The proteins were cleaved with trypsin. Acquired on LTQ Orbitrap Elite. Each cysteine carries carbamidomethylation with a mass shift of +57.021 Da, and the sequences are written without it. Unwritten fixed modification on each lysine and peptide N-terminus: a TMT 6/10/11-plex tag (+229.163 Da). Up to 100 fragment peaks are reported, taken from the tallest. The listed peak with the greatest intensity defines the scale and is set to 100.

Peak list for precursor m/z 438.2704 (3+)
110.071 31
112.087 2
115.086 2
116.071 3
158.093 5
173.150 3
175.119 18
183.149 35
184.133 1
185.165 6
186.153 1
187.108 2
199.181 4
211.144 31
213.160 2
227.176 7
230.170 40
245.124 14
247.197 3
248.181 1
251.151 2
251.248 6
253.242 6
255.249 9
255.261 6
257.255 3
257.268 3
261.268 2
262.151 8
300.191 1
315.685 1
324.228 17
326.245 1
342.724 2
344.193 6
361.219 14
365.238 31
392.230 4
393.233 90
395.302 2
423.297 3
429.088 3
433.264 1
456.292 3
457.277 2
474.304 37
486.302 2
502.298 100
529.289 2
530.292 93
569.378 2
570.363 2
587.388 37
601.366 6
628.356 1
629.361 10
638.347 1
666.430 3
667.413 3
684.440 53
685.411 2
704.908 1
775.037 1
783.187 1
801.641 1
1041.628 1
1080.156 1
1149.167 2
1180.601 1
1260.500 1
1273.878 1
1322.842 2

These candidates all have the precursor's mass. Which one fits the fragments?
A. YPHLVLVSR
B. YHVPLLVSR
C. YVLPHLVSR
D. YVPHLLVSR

(B)

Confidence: secure
Fragment ions: 110.07 is imm(H); 112.09 is imm(R-17); 158.09 is y1-17; 175.12 is y1; 183.15 is int(PL-28); 185.17 is int(LV-28); 187.11 is int(VS); 199.18 is int(LL-28); 211.14 is int(PL); 213.16 is int(LV); 227.18 is int(LL); 230.17 is whole tag; 245.12 is y2-17; 262.15 is y2; 300.19 is int(LVS); 324.23 is int(PLL); 326.25 is int(LLV); 342.72 is y6(2+); 344.19 is y3-17; 361.22 is y3; 365.24 is a1; 393.23 is b1; 423.30 is int(VPLL); 456.29 is y4-18; 457.28 is y4-17; 474.30 is y4; 502.30 is a2; 530.29 is b2; 569.38 is y5-18; 570.36 is y5-17; 587.39 is y5; 601.37 is a3; 629.36 is b3; 666.43 is y6-18; 667.41 is y6-17; 684.44 is y6